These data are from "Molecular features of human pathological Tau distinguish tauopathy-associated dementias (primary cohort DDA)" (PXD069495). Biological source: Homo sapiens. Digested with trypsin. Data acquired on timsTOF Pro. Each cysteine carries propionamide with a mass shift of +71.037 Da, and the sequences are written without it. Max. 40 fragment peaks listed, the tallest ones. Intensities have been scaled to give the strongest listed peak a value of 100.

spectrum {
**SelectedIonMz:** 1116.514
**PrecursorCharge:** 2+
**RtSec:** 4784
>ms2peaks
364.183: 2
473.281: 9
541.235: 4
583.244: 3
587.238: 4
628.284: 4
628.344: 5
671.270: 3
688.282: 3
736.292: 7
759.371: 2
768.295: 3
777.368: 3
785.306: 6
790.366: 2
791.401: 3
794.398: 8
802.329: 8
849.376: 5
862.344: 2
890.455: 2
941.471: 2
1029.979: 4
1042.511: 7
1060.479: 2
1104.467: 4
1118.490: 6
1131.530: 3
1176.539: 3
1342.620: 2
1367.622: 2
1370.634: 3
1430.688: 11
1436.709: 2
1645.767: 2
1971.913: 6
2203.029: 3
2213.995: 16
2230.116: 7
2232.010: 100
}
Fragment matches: y4 (473.281), y6 (794.398), y7 (941.471), y8 (1042.511), y12 (1430.688), y14 (1645.767), b6 (587.238), b7 (688.282), b8 (802.329), y6-NH3 (777.368), b7-NH3 (671.270), b8-NH3 (785.306), prec (2232.010), internal PNNTN (541.235)
Leading candidate: SSSPNNTNPFGSTFCFGLQR (confidence 0.90)
Intensity explained: 62%
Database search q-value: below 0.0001
From protein: Phagosome assembly factor 1 (PHAF1, Q9BSU1)
Species: Homo sapiens
Order taken from the database: S1-N6, P9-S12, C15-F16, G17-R20